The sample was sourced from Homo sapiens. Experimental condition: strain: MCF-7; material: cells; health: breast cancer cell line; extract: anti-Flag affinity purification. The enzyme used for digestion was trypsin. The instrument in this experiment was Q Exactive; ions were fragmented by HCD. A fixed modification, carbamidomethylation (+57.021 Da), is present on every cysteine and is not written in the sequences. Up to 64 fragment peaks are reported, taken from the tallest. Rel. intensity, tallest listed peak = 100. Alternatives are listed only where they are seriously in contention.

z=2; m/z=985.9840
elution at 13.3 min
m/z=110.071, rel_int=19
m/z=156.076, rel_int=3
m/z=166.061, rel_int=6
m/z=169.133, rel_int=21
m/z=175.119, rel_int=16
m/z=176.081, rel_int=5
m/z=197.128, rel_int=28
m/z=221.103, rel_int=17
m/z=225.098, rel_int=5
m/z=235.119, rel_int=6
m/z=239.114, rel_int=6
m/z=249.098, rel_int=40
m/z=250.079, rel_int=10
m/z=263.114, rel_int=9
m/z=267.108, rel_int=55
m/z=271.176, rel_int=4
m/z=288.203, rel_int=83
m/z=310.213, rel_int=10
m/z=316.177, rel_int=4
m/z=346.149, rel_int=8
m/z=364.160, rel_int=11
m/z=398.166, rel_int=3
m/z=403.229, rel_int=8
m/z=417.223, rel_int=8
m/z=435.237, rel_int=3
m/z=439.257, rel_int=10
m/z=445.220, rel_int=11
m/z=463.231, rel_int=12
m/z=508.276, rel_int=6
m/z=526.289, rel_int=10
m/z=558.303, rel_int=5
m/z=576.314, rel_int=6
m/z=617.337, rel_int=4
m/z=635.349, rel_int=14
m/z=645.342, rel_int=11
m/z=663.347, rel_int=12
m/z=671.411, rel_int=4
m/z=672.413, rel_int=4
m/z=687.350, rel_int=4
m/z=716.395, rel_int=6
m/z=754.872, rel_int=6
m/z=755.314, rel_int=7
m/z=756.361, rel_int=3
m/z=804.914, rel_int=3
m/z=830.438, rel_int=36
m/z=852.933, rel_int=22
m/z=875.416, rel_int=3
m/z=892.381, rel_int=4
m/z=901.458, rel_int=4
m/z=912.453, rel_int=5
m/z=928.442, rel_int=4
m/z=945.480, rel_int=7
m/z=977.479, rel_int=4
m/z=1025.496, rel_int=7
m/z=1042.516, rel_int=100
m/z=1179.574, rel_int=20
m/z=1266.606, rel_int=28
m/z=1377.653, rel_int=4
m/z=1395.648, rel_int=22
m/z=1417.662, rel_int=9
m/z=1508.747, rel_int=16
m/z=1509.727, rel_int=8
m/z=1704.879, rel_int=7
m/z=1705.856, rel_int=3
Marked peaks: 175.119 y1, 288.203 y2, 403.229 y3, 716.395 y6, 830.438 y7, 1042.516 y9, 1179.574 y10, 1266.606 y11, 1395.648 y12, 1508.747 y13, 754.872 y13++, 852.933 y15++, 267.108 b2, 364.160 b3, 463.231 b4, 576.314 b5, 271.176 y2-NH3, 928.442 y8-NH3, 1025.496 y9-NH3, 1377.653 y12-H2O, 912.453 y16-H2O++, 249.098 b2-H2O, 346.149 b3-H2O, 445.220 b4-H2O, 558.303 b5-H2O, 687.350 b6-H2O, 239.114 a2, 435.237 a4, 977.479 p-NH3++, 169.133 internal PV-CO, 197.128 internal PV, 225.098 internal SH, 235.119 internal HP, 310.213 internal PVI, 398.166 internal PDNA, 439.257 internal PVIE, 526.289 internal PVIES, 663.347 internal PVIESH, 110.071 immonium H
Likeliest peptide: EHPVIESHPDNALEDLR
ID confidence: 0.99
Other contenders: none close
Modifications: none | Explained intensity: 81% | Cleavages seen: 12 of 16 | Protein: NEDD8-activating enzyme E1 regulatory subunit (NAE1, Q13564) | Residues: 168-184 | Organism: Homo sapiens | Neutral mass: 1969.953 Da | Order not shown by the fragments: E1-H2, P9-D10, A12-E14